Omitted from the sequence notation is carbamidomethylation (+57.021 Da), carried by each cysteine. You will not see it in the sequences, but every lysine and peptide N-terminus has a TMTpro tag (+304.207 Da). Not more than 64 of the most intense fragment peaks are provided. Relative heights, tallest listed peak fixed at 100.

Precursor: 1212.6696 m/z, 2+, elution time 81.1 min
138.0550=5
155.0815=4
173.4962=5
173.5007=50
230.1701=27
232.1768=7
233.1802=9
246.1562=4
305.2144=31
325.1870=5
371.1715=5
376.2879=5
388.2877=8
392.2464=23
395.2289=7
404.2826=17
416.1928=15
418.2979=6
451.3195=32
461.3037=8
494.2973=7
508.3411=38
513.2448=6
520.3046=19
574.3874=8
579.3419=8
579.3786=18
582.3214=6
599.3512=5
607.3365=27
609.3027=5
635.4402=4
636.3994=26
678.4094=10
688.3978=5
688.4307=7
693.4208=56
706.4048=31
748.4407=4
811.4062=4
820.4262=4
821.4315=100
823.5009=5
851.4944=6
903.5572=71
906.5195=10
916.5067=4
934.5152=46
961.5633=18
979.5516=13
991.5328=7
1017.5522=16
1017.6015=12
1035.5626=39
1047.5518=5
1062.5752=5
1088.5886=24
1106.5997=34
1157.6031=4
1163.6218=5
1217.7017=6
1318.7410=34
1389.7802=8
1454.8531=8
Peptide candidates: {"SQSVDITAPGFNPLGGAGK": 0.99}
Theoretical neutral mass: 2423.3306 Da; Error: -2.4 ppm; Cleavages seen: 15 of 18; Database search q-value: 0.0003; Protein: Oxidation resistance protein 1 (Oxr1, A0A8I6A1T7); Position in protein: 29-47; Observed mass: 2423.325 Da; Order not fixed by the main ion series: P9-F11, P13-L14
Explained peaks:
821.43,b5
903.56,y7
693.42,y5
934.52,b6
1035.56,b7
508.34,y2
1106.60,b8
1318.74,y11
451.32,y1
706.40,b4
305.21,cleaved tag
607.34,b3
636.40,y4
1088.59,b8-18
392.25,b1
520.30,b2
579.38,y3
1017.55,b7-18
416.19,internal-PGFN
1017.60,y8
678.41,a4
906.52,a6
579.34,a3
1389.78,y12
513.24,internal-PGFNP
688.40,b4-18
325.19,internal-NPL
155.08,internal-PG
916.51,b6-18

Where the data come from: Sample species: Rattus norvegicus. Conditions of this sample: material: whole brain. Cleaved with trypsin. MS instrument: Orbitrap Fusion | fragmentation: HCD.